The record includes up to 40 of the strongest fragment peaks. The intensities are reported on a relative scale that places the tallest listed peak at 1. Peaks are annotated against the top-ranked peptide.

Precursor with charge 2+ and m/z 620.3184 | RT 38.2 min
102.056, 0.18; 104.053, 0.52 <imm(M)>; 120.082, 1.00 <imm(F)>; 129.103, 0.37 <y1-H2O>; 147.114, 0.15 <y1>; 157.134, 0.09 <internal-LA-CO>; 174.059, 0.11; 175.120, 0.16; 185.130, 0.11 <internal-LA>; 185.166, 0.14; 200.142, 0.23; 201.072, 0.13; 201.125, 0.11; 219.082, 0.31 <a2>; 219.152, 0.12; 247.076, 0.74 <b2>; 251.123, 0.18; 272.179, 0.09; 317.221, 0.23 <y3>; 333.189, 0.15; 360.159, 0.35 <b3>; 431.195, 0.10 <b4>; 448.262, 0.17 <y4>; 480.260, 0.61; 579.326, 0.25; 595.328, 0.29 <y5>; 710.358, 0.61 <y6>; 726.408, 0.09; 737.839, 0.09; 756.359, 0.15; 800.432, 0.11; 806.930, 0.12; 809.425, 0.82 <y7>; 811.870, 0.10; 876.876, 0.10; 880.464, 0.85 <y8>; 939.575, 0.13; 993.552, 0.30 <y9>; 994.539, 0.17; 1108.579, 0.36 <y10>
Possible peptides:
1. MDLAVDFMGLK	strong
Molecular formula: C55H90N12O16S2
Monoisotopic mass: 1238.6039 Da
Bond coverage: 9 of 10
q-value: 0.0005
Protein: Dihydroorotate dehydrogenase B (NAD(+)), catalytic subunit (DEACI_1593, A0A8S0X4N5)
Position in protein: 7-17
Protein's organism: Acididesulfobacillus acetoxydans
Precursor neutral mass: 1238.622 Da
Termini: one end was not made by the enzyme

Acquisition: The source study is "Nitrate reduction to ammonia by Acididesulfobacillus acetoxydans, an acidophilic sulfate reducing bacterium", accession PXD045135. Sample species: Acididesulfobacillus acetoxydans. Conditions of this sample: strain: DSM 29876; material: cells; medium: anoxic basal medium with glycerol and yeast extract; time: mid-exponential phase; treatment: nitrate as electron acceptor (20 mM nitrate). Proteins were cut into peptides with trypsin. Note that the data were acquired on Orbitrap Exploris 480 with HCD fragmentation.